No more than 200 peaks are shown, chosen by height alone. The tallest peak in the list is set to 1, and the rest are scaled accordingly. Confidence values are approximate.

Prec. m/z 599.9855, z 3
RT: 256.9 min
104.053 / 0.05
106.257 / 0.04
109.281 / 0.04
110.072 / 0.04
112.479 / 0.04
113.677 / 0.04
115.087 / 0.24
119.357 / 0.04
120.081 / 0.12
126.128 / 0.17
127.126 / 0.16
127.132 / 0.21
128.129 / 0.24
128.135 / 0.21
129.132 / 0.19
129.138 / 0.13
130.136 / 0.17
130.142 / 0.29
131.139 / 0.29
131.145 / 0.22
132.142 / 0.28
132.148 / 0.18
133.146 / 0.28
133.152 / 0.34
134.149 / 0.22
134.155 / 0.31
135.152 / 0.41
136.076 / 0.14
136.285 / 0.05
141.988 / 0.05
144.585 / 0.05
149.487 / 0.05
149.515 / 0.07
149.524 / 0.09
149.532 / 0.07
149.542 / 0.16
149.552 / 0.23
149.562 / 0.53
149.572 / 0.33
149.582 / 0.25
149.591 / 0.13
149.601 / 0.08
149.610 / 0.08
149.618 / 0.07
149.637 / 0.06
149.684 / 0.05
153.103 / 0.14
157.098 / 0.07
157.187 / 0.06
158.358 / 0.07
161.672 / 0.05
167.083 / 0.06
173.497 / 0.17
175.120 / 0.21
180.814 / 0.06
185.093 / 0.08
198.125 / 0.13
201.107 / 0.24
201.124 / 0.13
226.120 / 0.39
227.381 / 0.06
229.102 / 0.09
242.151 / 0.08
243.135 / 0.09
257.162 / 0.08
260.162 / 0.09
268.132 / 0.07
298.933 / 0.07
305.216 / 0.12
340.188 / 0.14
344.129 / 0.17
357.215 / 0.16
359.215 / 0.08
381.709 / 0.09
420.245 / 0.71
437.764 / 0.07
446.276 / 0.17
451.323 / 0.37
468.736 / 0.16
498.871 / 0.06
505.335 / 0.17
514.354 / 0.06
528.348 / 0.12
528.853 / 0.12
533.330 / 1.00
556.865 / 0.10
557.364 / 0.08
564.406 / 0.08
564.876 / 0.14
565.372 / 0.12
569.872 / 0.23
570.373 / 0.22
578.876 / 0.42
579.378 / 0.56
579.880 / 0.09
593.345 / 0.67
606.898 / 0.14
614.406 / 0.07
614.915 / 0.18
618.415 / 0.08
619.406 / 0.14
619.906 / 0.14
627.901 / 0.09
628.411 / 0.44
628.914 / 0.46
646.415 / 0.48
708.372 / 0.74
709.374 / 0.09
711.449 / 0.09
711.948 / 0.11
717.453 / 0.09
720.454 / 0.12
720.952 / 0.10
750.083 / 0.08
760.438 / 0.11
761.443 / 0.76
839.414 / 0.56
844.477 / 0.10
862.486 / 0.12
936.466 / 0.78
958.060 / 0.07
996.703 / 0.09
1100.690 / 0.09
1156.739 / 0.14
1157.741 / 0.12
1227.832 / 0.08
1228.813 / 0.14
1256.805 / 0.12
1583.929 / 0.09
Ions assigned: 175.120 [y1 +R], 446.276 [y4 +ATV], 593.345 [y5 +F], 708.372 [y6 +D], 839.414 [y7 +M], 936.466 [y8 +P], 468.736 [y8^2+], 420.245 [b1 +(tmtpro)-D], 533.330 [b2 +I], 646.415 [b3 +I], 761.443 [b4 +D], 862.486 [b5 +T], 257.162 [y2-NH3], 844.477 [b5-H2O], 505.335 [a2], 618.415 [a3], 201.107 [PM-CO internal], 201.124 [TV internal], 229.102 [PM internal], 344.129 [PMD internal], 104.053 [Imm-M], 120.081 [Imm-F], 305.216 [whole tag], 126.128 [reporter], 127.126 [reporter], 127.132 [reporter], 128.129 [reporter], 128.135 [reporter], 129.132 [reporter], 129.138 [reporter], 130.136 [reporter], 130.142 [reporter], 131.139 [reporter], 131.145 [reporter], 132.142 [reporter], 132.148 [reporter], 133.146 [reporter], 133.152 [reporter], 134.149 [reporter], 134.155 [reporter], 135.152 [reporter], 709.374 [y6 M+1]
Leading candidate: (tmtpro)-DIIDTPMDFATVR (0.99)
Modifications: a TMTpro tag on the N-terminus
Monoisotopic mass: 1796.9303 Da
Share of listed intensity explained: 52%
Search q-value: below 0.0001
Stretches of unproven order: A10-V12

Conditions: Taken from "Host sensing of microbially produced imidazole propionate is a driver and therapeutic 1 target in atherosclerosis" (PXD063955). The sample derives from Mus musculus. The sample was digested using trypsin. Precursors were fragmented using HCD; instrument: Orbitrap Fusion.